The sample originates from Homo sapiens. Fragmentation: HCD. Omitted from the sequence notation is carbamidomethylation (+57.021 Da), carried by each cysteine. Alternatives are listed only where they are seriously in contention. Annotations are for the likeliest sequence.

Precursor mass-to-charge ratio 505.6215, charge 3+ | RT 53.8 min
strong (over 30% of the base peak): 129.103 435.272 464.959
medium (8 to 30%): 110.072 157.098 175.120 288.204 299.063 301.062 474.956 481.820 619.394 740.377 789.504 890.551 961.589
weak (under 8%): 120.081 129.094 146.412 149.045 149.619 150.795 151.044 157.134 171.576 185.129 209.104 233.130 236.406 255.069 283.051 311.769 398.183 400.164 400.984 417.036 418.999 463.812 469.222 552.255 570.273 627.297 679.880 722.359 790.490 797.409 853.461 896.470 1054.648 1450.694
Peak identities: {"110.072": "imm. H", "120.081": "imm. F", "129.103": "a2+", "157.098": "b2+", "157.134": "internal-LA-CO", "175.120": "y1+", "185.129": "internal-LA", "209.104": "internal-HA", "288.204": "y2+", "398.183": "internal-PYH", "435.272": "y3+", "469.222": "internal-PYHA", "570.273": "internal-PYHAT", "619.394": "y5+", "679.880": "y12++", "789.504": "y7+", "890.551": "y8+", "896.470": "b9+", "961.589": "y9+"}
Top hit: GVPYHATGLLAFIR, very high
Formula: C72H111N19O17 | Bond coverage: 8 of 13 | From protein: Receptor-type tyrosine-protein phosphatase U (PTPRU, Q92729) | Location: 1055-1068 | Species: Homo sapiens | Measured neutral mass: 1513.843 Da | Order not fixed by the main ion series: G1-V2, P3-H5, G8-L9, L10-A11